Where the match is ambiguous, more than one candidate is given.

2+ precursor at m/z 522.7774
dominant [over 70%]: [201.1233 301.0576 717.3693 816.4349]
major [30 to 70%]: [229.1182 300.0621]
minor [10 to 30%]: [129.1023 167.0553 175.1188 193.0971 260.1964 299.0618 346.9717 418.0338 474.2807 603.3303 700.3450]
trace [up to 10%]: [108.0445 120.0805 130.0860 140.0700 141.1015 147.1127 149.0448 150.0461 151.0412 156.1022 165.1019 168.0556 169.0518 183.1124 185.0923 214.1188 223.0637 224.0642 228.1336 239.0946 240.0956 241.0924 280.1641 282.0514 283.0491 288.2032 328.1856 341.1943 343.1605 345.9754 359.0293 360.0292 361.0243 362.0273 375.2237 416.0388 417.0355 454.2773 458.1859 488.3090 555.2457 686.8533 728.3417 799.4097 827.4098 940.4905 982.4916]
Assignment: DIVNEWIR (very high, 99%)
Formula: C47H73N13O14 | Bond coverage: 6 of 7 | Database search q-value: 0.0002
Explained peaks:
m/z 201.1233: a2
m/z 816.4349: y6
m/z 717.3693: y5
m/z 229.1182: b2
m/z 603.3303: y4
m/z 700.3450: y5-17
m/z 474.2807: y3
m/z 175.1188: y1
m/z 343.1605: internal-VNE
m/z 799.4097: y6-17
m/z 214.1188: internal-VN
m/z 328.1856: b3
m/z 288.2032: y2

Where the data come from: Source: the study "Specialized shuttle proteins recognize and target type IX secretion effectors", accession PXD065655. The origin of the sample is Flavobacterium johnsoniae. Sample details: strain: CJ1827 (streptomycin-resistant derivative of ATCC 17061); material: cell lysate; medium: Casitone Yeast Extract (CYE); extract: anti-GFP co-immunoprecipitation after DSSO cross-linking. Protease: trypsin. Acquisition was done on Q Exactive Plus. Peaks come from MaxQuant's processed lists, in which most multiply charged fragments are given as 1+.